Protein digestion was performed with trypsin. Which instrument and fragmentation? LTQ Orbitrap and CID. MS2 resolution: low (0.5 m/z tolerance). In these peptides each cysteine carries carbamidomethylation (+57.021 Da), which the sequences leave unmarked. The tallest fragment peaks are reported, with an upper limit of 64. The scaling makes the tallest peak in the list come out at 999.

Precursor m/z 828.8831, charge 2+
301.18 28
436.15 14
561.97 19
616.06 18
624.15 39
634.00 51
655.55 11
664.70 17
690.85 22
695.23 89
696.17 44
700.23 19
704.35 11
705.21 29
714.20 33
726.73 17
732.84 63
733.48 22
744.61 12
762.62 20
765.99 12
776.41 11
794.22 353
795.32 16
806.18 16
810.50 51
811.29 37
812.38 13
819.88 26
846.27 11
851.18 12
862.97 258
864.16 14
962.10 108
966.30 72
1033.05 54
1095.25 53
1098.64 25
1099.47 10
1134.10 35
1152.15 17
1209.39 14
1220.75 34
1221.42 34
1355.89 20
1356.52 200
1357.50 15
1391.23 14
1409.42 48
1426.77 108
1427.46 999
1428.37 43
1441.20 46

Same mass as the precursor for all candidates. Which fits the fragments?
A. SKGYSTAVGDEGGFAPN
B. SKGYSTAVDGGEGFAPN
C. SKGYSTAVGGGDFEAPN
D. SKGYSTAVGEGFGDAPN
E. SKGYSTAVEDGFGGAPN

Answer: A

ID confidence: firm
Assigned peaks: 301.18 -> y3; 624.15 -> b6; 695.23 -> b7; 696.17 -> b7 isotope; 714.20 -> b15++; 794.22 -> b8; 795.32 -> b8 isotope; 819.88 -> precursor-H2O++; 862.97 -> y9; 864.16 -> y9 isotope; 962.10 -> y10; 966.30 -> b10; 1095.25 -> b11; 1209.39 -> b13; 1221.42 -> y13; 1356.52 -> b14; 1357.50 -> b14 isotope; 1409.42 -> b15-H2O; 1427.46 -> b15; 1428.37 -> b15 isotope